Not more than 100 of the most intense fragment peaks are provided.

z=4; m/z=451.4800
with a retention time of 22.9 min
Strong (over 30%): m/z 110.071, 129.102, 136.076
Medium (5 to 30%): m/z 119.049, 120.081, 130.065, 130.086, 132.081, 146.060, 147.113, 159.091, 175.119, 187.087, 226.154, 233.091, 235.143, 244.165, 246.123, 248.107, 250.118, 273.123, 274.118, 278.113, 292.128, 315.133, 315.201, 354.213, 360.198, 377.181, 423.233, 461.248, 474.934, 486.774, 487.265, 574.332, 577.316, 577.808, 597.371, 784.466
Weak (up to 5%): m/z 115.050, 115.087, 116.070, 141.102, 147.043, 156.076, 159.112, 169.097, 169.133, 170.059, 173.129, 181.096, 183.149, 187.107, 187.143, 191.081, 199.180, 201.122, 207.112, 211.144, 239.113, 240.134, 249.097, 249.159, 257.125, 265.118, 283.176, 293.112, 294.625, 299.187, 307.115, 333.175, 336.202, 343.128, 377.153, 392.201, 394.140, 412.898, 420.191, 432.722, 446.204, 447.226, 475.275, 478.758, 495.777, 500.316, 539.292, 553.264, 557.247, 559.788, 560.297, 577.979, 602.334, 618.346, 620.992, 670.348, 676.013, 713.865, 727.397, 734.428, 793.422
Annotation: 147.113 [y1], 244.165 [y2], 315.201 [y3], 500.316 [y5], 597.371 [y6], 299.187 [y6++], 734.428 [y7], 495.777 [y9++], 670.348 [y11++], 713.865 [y12++], 278.113 [b2], 377.181 [b3], 129.102 [y1-H2O], 130.086 [y1-NH3], 226.154 [y2-H2O], 423.233 [y8-NH3++], 487.265 [y9-NH3++], 446.204 [b4-H2O], 250.118 [a2], 141.102 [AP-CO internal], 159.112 [VS-CO internal], 169.097 [AP internal], 187.107 [VS internal], 246.123 [SW-CO internal], 257.125 [QQ internal], 274.118 [SW internal], 283.176 [PGK internal], 292.128 [YQ internal], 354.213 [PGKA internal], 557.247 [YQQH internal], 110.071 [H immonium], 136.076 [Y immonium], 159.091 [W immonium]
Putative peptide: NYVSWYQQHPGKAPK, firm, 99%
Molecular formula: C84H119N23O22 | Calculated mass: 1801.8900 Da | Explained intensity: 58% | Backbone bonds with an ion: 10 of 14 | Order taken from the database: N1-Y2, W5-Y6, G11-K12

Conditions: This sample is of Homo sapiens origin. Urine ultrafiltration separating proteins (retentate, digested) from endogenous peptides (filtrate); each fractionated into pooled fractions (3-5, 6, 7-9); LC-MS/MS on Q Exactive, duplicate injections. Experimental condition: material: urine; clinical group: healthy; extract: protein fraction (ultrafiltration retentate, digested); fraction: fraction 7-9; method: LC-MS/MS, Q Exactive. The fragments were produced by HCD.